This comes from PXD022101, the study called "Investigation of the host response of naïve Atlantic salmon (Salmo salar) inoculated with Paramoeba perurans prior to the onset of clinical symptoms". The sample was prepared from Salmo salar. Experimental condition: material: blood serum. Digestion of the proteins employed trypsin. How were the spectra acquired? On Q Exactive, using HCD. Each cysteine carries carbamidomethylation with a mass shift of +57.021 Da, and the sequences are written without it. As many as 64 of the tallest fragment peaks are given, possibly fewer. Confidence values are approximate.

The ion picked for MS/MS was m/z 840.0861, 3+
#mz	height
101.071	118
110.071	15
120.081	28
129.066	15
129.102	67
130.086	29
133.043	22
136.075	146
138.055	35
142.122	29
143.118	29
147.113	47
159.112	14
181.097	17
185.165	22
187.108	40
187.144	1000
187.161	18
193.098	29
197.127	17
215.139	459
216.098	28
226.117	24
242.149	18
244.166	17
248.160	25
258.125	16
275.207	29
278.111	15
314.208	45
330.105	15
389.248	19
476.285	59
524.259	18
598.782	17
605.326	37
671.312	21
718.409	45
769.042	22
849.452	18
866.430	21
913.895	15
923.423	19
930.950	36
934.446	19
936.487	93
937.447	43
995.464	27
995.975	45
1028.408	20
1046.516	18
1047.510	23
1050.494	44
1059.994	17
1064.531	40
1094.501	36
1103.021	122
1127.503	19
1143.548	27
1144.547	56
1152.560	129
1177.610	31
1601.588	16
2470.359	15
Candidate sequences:
1) TIVSQEEQIYQLQSMLESNKK and a sodium ion in place of a proton (+21.982 Da), position not fixed by the fragments - 90%
Organism: Salmo salar | Measured neutral mass: 2517.236 Da
Peaks accounted for: 101.071 immonium Q, 129.102 y1-H2O, 130.086 y1-NH3, 136.075 immonium Y, 147.113 y1, 159.112 int(VS-CO), 187.108 int(VS), 187.144 a2, 197.127 b2-H2O, 215.139 b2, 216.098 int(SQ), 242.149 int(QI), 275.207 y2, 314.208 b3, 389.248 y3, 476.285 y4, 524.259 y9-NH3(2+), 605.326 y5, 718.409 y6, 849.452 y7, 930.950 y15(2+), 936.487 y8, 995.464 y16(2+), 1046.516 y9-H2O, 1047.510 y9-NH3, 1050.494 b9, 1064.531 y9, 1094.501 y18-NH3(2+), 1103.021 y18(2+), 1143.548 y19-H2O(2+), 1152.560 y19(2+), 1177.610 y10